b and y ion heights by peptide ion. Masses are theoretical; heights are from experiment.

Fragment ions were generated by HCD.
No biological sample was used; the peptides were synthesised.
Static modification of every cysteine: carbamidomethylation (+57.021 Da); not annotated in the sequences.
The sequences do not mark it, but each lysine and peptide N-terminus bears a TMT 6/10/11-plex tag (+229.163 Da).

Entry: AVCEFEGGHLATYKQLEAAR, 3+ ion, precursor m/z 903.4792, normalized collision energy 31
175.119 : 450 y1, 246.156 : 90 y2, 301.207 : 620 b1, 317.193 : 470 y3, 400.276 : 400 b2, 446.236 : 80 y4, 522.822 : 70 y7^2+, 559.320 : 130 y5
560.306 : 130 b3, 604.353 : 80 y8^2+, 608.785 : 1000 b9^2+, 654.877 : 130 y9^2+, 665.327 : 300 b10^2+, 687.378 : 150 y6, 689.349 : 330 b4, 690.396 : 230 y10^2+
700.845 : 290 b11^2+, 746.938 : 240 y11^2+, 751.369 : 100 b12^2+, 815.467 : 270 y12^2+, 836.417 : 210 b5, 843.978 : 110 y13^2+, 872.489 : 860 y14^2+, 937.010 : 100 y15^2+
965.460 : 380 b6, 1010.544 : 370 y16^2+, 1011.530 : 370 b14^2+, 1022.481 : 160 b7, 1044.636 : 190 y7, 1075.066 : 160 y17^2+, 1075.559 : 320 b15^2+, 1079.503 : 470 b8
1132.101 : 100 b16^2+, 1155.081 : 430 y18^2+, 1196.622 : 520 b17^2+, 1204.615 : 480 y19^2+, 1207.700 : 200 y8, 1216.562 : 120 b9, 1232.141 : 130 b18^2+, 1267.659 : 530 b19^2+
1308.747 : 370 y9, 1329.646 : 80 b10, 1379.784 : 490 y10, 1492.869 : 200 y11

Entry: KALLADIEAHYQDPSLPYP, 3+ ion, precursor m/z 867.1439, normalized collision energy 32
116.071 : 260 y1, 279.134 : 110 y2, 376.187 : 300 y3, 535.852 : 110 b6^2+, 656.916 : 150 b8^2+, 692.434 : 350 b9^2+, 760.964 : 440 b10^2+, 842.495 : 240 b11^2+
906.525 : 250 b12^2+, 964.038 : 1000 b13^2+, 1056.080 : 280 b15^2+, 1070.697 : 90 b6, 1112.623 : 220 b16^2+, 1383.861 : 130 b9

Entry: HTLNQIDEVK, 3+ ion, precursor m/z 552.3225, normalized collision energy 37
184.118 : 10 b1^2+, 234.642 : 80 b2^2+, 291.184 : 70 b3^2+, 348.206 : 440 b4^2+, 367.229 : 210 b1, 376.276 : 630 y1, 412.235 : 520 b5^2+, 468.277 : 340 b2
468.777 : 20 b6^2+, 475.344 : 420 y2, 526.290 : 70 b7^2+, 581.361 : 330 b3, 604.387 : 380 y3, 695.404 : 480 b4, 719.414 : 1000 y4, 823.462 : 270 b5
832.498 : 170 y5, 936.546 : 10 b6, 960.556 : 10 y6, 1051.573 : 20 b7

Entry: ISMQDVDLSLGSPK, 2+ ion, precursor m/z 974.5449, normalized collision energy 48
343.254 : 990 b1, 376.276 : 500 y1, 430.286 : 920 b2, 473.328 : 1000 y2, 560.361 : 100 y3, 561.327 : 250 b3, 617.382 : 110 y4, 689.385 : 140 b4
730.466 : 30 y5, 803.421 : 10 y13^2+, 804.412 : 480 b5, 817.498 : 30 y6, 903.481 : 40 b6, 1018.508 : 230 b7, 1131.592 : 20 b8

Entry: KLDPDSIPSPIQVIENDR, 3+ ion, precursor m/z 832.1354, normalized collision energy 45
175.119 : 260 y1, 290.146 : 30 y2, 294.218 : 80 b1^2+, 350.760 : 40 b2^2+, 404.189 : 110 y3, 408.273 : 1000 b3^2+, 456.800 : 20 b4^2+, 514.313 : 440 b5^2+
533.231 : 60 y4, 557.829 : 100 b6^2+, 587.428 : 140 b1, 614.371 : 20 b7^2+, 646.315 : 80 y5, 700.512 : 30 b2, 745.384 : 80 y6, 815.539 : 250 b3
873.442 : 80 y7, 986.527 : 30 y8, 1027.619 : 80 b5, 1083.579 : 50 y9, 1114.651 : 30 b6, 1170.611 : 20 y10, 1267.664 : 70 y11

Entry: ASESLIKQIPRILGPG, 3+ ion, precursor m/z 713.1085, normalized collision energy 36
173.092 : 506 y2, 230.114 : 367 y3, 301.207 : 228 b1, 388.239 : 114 b2, 517.282 : 253 b3, 594.374 : 481 b7^2+, 604.314 : 228 b4, 612.383 : 63 y6
654.422 : 279 y10^2+, 658.403 : 810 b8^2+, 709.436 : 772 y7, 710.964 : 177 y11^2+, 714.945 : 1000 b9^2+, 717.398 : 342 b5, 763.471 : 76 b10^2+, 767.506 : 63 y12^2+
811.022 : 279 y13^2+, 822.520 : 228 y8, 830.482 : 152 b6, 841.522 : 63 b11^2+, 875.543 : 114 y14^2+, 919.059 : 240 y15^2+, 950.578 : 266 y9, 954.606 : 443 b13^2+
983.117 : 240 b14^2+, 1307.836 : 89 y10

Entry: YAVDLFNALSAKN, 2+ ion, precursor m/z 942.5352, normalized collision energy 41
393.234 : 670 b1, 464.271 : 680 b2, 490.319 : 210 y2, 561.356 : 180 y3, 563.339 : 240 b3, 648.388 : 270 y4, 678.366 : 1000 b4, 761.472 : 110 y5
791.450 : 240 b5, 832.509 : 90 y6, 938.518 : 110 b6, 946.552 : 60 y7, 1052.561 : 130 b7, 1093.620 : 50 y8, 1123.599 : 80 b8, 1206.704 : 40 y9
1236.683 : 30 b9, 1321.731 : 20 y10

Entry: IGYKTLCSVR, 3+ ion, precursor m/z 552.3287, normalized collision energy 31
175.119 : 660 y1, 274.187 : 40 y2, 343.254 : 190 b1, 361.219 : 70 y3, 400.276 : 110 b2, 460.802 : 240 b4^2+, 511.326 : 300 b5^2+, 521.250 : 70 y4
546.823 : 100 y7^2+, 567.868 : 460 b6^2+, 628.355 : 90 y8^2+, 634.334 : 50 y5, 647.883 : 420 b7^2+, 656.866 : 920 y9^2+, 691.399 : 1000 b8^2+, 735.382 : 130 y6
740.934 : 570 b9^2+